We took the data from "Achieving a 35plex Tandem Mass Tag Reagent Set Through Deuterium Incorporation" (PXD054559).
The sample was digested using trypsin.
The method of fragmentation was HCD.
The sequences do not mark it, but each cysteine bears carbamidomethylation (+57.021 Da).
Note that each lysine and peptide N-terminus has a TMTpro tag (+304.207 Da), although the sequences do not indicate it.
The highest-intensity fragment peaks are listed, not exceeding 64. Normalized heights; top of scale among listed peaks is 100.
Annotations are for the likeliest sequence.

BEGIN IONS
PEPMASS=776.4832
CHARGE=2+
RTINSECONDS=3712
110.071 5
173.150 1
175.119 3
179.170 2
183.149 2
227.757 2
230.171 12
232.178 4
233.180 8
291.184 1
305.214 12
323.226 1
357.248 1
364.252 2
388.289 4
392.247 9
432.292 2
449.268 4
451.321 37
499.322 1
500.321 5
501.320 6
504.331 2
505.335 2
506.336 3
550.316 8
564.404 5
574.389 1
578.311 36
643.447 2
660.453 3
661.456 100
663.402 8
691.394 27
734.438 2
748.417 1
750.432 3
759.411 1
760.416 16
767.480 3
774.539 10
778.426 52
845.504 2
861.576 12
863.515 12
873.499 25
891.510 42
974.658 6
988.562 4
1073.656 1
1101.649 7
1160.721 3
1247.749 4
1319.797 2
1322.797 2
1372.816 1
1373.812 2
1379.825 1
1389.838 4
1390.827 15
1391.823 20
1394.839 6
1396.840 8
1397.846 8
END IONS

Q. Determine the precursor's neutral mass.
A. 1550.952 Da = 2 × (m/z − 1.00728).

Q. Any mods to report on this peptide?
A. Modifications to report: none.

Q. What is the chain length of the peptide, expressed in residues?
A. A total of 9 residues.

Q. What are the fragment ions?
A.
305.214 intact tag
364.252 a1
392.247 b1
449.268 b2
451.321 y1
550.316 a3
564.404 y2
578.311 b3
643.447 y3-H2O
661.456 y3
663.402 a4
691.394 b4
750.432 a5
760.416 b5-H2O
767.480 p-H2O++
774.539 y4
778.426 b5
861.576 y5
863.515 a6
873.499 b6-H2O
891.510 b6
974.658 y6
988.562 b7
1073.656 a8
1101.649 b8
1160.721 y8

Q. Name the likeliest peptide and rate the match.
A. SGEISLPIK
ID confidence: almost certain, 99%

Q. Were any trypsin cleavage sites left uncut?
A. None were missed.

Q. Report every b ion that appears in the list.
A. b1, b2, b3, b4, b5, b6, b7 and b8.

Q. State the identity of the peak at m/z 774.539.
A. The signal at m/z 774.539 corresponds to y4, namely the last 4 residues (LPIK), charge 1+.